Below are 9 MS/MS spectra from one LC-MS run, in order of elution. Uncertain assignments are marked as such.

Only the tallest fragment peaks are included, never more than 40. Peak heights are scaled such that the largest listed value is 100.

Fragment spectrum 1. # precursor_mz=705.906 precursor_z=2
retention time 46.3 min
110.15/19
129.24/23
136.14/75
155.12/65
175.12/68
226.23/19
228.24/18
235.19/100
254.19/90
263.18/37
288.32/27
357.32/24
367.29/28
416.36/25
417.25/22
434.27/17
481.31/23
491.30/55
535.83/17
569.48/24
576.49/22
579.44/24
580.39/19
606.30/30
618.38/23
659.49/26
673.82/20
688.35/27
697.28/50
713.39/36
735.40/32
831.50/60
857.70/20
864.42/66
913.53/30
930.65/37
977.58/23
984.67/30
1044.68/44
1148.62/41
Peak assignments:
m/z 175.12: y1 +R
m/z 416.36: y3 +LK
m/z 659.49: y5 +KD
m/z 831.50: y7 +GD
m/z 930.65: y8 +V
m/z 1044.68: y9 +N
m/z 579.44: y10++ +L
m/z 155.12: b2 +[Delta:H(2)C(2)]-AG
m/z 254.19: b3 +V
m/z 367.29: b4 +L
m/z 481.31: b5 +N
m/z 735.40: b8-NH3
m/z 977.58: b10-H2O
m/z 226.23: a3
m/z 697.28: prec-H2O++
Likeliest peptide: [Delta:H(2)C(2)]-AGVLNVGDKDLKR
How sure: 0.80
Close rivals: none of these (prob. 0.20)

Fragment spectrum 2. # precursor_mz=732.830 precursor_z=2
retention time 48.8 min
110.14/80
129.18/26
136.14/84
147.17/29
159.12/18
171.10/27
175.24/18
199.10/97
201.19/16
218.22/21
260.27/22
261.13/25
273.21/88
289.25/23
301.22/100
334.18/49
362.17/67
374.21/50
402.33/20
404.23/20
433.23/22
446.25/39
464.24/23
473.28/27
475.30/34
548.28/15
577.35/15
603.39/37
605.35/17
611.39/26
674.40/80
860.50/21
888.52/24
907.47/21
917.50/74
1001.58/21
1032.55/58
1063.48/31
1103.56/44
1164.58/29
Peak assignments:
m/z 175.24: y1 +R
m/z 404.23: y4 +GTA
m/z 475.30: y5 +A
m/z 603.39: y6 +Q
m/z 674.40: y7 +A
m/z 860.50: y8 +W
m/z 917.50: y9 +G
m/z 1032.55: y10 +D
m/z 1103.56: y11 +A
m/z 199.10: b2 +[Delta:H(2)C(2)]-DG
m/z 362.17: b3 +Y
m/z 433.23: b4 +A
m/z 548.28: b5 +D
m/z 605.35: b6 +G
m/z 171.10: a2
m/z 334.18: a3
m/z 577.35: a6
m/z 136.14: imm(Y)
m/z 159.12: imm(W)
Likeliest peptide: [Delta:H(2)C(2)]-DGYADGWAQAGTAR
How sure: 0.90
Calculated monoisotopic mass: 1463.6430 Da
Residues the ladder does not order: D1-G2, G11-A13

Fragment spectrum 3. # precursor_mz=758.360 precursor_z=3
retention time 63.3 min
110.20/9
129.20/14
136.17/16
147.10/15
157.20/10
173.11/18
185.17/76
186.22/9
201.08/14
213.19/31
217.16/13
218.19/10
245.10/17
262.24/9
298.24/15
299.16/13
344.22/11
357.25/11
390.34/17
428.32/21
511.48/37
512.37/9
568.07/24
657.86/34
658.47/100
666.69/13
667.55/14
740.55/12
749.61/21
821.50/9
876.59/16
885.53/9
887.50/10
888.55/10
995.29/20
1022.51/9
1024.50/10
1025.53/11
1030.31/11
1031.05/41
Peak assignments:
m/z 147.10: y1 +K
m/z 1024.50: y8
m/z 995.29: y16++
m/z 1030.31: y17++ +A
m/z 213.19: b2 +IV
m/z 657.86: y16-H2O+++
m/z 185.17: a2
m/z 136.17: imm(Y)
Likeliest peptide: IVAGYQNNDSWLDRYNSEK selected as M+1
How sure: 0.50
Close rivals: none of these (prob. 0.50)

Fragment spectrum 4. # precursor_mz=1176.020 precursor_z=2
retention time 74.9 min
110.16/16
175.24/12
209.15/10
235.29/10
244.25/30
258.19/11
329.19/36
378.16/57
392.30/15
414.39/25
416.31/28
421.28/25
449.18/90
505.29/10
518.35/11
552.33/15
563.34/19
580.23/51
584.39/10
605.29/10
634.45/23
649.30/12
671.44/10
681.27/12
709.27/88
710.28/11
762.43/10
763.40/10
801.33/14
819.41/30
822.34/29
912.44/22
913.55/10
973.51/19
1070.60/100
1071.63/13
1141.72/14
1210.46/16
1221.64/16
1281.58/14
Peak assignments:
m/z 175.24: y1 +R
m/z 329.19: y3 +PG
m/z 416.31: y4 +S
m/z 563.34: y5 +F
m/z 634.45: y6 +A
m/z 763.40: y7 +E
m/z 973.51: y9 +PL
m/z 1070.60: y10 +P
m/z 1141.72: y11 +A
m/z 378.16: b3 +C[Pyro-carbamidomethyl]PH
m/z 449.18: b4 +A
m/z 580.23: b5 +M
m/z 709.27: b6 +E
m/z 822.34: b7 +I
m/z 1210.46: b10 +C[Carbamidomethyl]NN
m/z 1281.58: b11 +A
m/z 421.28: a4
m/z 552.33: a5
m/z 681.27: a6
m/z 110.16: imm(H)
m/z 710.28: b6 13C
m/z 1071.63: y10 13C
Likeliest peptide: C[Pyro-carbamidomethyl]PHAMEIC[Carbamidomethyl]NNAPPLEAFSPGR
How sure: 0.70
Close rivals: none of these (prob. 0.30)

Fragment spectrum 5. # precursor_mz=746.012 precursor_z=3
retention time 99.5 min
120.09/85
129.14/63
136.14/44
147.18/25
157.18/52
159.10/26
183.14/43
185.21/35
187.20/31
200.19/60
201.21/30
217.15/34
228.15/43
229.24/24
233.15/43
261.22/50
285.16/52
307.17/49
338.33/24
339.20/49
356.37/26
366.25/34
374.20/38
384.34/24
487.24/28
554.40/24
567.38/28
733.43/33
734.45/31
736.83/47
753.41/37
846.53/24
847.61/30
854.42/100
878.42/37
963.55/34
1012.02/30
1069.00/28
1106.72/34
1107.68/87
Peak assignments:
m/z 147.18: y1 +K
m/z 307.17: y2 +C[Carbamidomethyl]
m/z 567.38: y4 +FL
m/z 753.41: y6 +GE
m/z 854.42: y7 +T
m/z 1069.00: y19++
m/z 157.18: b2 +VG
m/z 228.15: b3 +A
m/z 285.16: b4 +G
m/z 878.42: b9
m/z 487.24: b10-H2O++
m/z 733.43: b14-H2O++
m/z 200.19: a3
m/z 129.14: a2 or y1-H2O
m/z 120.09: imm(F)
Likeliest peptide: VGAGPFPTELFDETGEFLC[Carbamidomethyl]K with a sodium ion in place of a proton (+21.982 Da) (unlocalised)
How sure: 0.90

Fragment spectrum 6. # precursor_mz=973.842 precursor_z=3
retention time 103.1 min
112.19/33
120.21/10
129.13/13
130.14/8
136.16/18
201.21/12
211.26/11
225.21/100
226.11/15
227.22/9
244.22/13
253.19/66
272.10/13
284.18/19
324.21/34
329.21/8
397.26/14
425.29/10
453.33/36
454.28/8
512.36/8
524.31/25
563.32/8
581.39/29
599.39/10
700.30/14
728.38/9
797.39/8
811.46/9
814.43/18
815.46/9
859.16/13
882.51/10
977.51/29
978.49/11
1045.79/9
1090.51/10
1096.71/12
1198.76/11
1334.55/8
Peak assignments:
m/z 284.18: y2 +HK
m/z 397.26: y3 +L
m/z 512.36: y4 +D
m/z 599.39: y5 +S
m/z 700.30: y6 +T
m/z 814.43: y7 +N
m/z 977.51: y8 +Y
m/z 1090.51: y9 +L
m/z 1096.71: y19++
m/z 1198.76: y21++ +GF
m/z 1334.55: y24++ +AEA
m/z 253.19: b2 +[Delta:H(2)C(2)]-LL
m/z 324.21: b3 +A
m/z 453.33: b4 +E
m/z 524.31: b5 +A
m/z 581.39: b6 +G
m/z 728.38: b7 +F
m/z 859.16: b16++
m/z 129.13: y1-H2O
m/z 797.39: y7-NH3
m/z 563.32: b6-H2O
m/z 811.46: b8-H2O
m/z 882.51: b9-H2O
m/z 112.19: a1
m/z 225.21: a2
m/z 425.29: a4
m/z 120.21: imm(F)
m/z 136.16: imm(Y)
m/z 454.28: b4 13C
m/z 815.46: y7 13C
m/z 978.49: y8 13C
Likeliest peptide: [Delta:H(2)C(2)]-LLAEAGFTADKPLTFDLLYNTSDLHK
How sure: 0.90
Calculated monoisotopic mass: 2918.5066 Da
Residues the ladder does not order: L1-L2, T8-D16, H25-K26

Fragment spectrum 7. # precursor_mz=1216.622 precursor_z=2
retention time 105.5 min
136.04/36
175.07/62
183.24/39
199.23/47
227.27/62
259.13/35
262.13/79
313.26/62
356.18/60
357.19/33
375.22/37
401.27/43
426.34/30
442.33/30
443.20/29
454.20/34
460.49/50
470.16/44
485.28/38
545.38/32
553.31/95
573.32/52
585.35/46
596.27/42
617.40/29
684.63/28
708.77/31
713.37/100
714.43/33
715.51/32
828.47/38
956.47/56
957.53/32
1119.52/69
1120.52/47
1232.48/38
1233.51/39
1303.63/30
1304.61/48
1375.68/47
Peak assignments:
m/z 175.07: y1 +R
m/z 553.31: y5
m/z 713.37: y6 +C[Carbamidomethyl]
m/z 828.47: y7 +D
m/z 956.47: y8 +Q
m/z 1119.52: y9 +Y
m/z 1232.48: y10 +L
m/z 1303.63: y11 +A
m/z 227.27: b2 +LL
m/z 356.18: b3 +E
m/z 485.28: b4 +E
m/z 199.23: a2
m/z 136.04: imm(Y)
m/z 714.43: y6 13C
m/z 957.53: y8 13C
m/z 1120.52: y9 13C
Likeliest peptide: LLEEPSQFIAALYQDC[Carbamidomethyl]PPLAR selected as M+1
How sure: 0.98
Calculated monoisotopic mass: 2430.2253 Da
Residues the ladder does not order: P5-A10, P17-A20

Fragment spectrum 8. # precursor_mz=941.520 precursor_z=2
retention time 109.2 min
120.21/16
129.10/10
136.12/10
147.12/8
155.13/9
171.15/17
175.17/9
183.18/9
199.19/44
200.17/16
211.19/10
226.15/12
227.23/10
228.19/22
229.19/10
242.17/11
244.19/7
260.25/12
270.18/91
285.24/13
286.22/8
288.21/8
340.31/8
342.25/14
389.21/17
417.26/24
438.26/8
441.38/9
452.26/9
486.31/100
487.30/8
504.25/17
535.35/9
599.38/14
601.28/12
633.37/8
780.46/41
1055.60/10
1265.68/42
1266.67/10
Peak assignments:
m/z 147.12: y1 +K
m/z 260.25: y2 +L
m/z 389.21: y3 +E
m/z 486.31: y4 +P
m/z 601.28: y5 +D
m/z 1055.60: y9
m/z 1265.68: y11 +PL
m/z 633.37: y11++
m/z 199.19: b2 +[Delta:H(2)C(2)]-TA
m/z 270.18: b3 +A
m/z 417.26: b4 +F
m/z 504.25: b5 +S
m/z 129.10: y1-H2O
m/z 599.38: b6-H2O
m/z 171.15: a2
m/z 242.17: a3 or y2-H2O
m/z 120.21: imm(F)
m/z 487.30: y4 13C
m/z 1266.67: y11 13C
Likeliest peptide: [Delta:H(2)C(2)]-TAAFSLPLLNNLDPELK
How sure: 0.85
Close rivals: none of these (prob. 0.15)
Calculated monoisotopic mass: 1881.0248 Da
Residues the ladder does not order: T1-A2, P7-L8, L9-L12

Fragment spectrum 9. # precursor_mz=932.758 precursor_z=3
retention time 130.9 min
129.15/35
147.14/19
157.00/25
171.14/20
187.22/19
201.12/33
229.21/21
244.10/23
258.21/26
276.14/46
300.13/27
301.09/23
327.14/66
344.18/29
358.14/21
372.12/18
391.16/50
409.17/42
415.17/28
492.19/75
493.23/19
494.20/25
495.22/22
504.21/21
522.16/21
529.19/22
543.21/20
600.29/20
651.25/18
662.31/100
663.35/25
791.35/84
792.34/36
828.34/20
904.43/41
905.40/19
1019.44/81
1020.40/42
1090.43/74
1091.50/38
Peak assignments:
m/z 147.14: y1 +K
m/z 276.14: y2 +E
m/z 391.16: y3 +D
m/z 492.19: y4 +T
m/z 662.31: y6 +GL
m/z 791.35: y7 +E
m/z 904.43: y8 +I
m/z 1019.44: y9 +D
m/z 1090.43: y10 +A
m/z 157.00: b2 +GV
m/z 409.17: b4 +C[Trioxidation]T
m/z 522.16: b5 +L
m/z 651.25: b6 +E
m/z 258.21: y2-H2O
m/z 504.21: b5-H2O
m/z 494.20: a5
m/z 129.15: a2 or y1-H2O
m/z 493.23: y4 13C
m/z 663.35: y6 13C
m/z 792.34: y7 13C
m/z 905.40: y8 13C
m/z 1020.40: y9 13C
m/z 1091.50: y10 13C
Likeliest peptide: GVC[Trioxidation]TLEDLADQGIDDLADIEGLTDEK
How sure: 0.85
Close rivals: none of these (prob. 0.15)
Calculated monoisotopic mass: 2795.2542 Da
Residues the ladder does not order: G1-V2, C3-T4, D7-L16, G21-L22

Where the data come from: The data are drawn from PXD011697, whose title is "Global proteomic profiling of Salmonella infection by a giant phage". Recorded for this sample: organism: Salmonella enterica serovar Typhimurium; material: cells; medium: M9CA medium with glucose. enzyme=trypsin. Data acquired on Orbitrap Fusion Lumos. Low-resolution MS/MS; allow 0.5 m/z on fragment masses.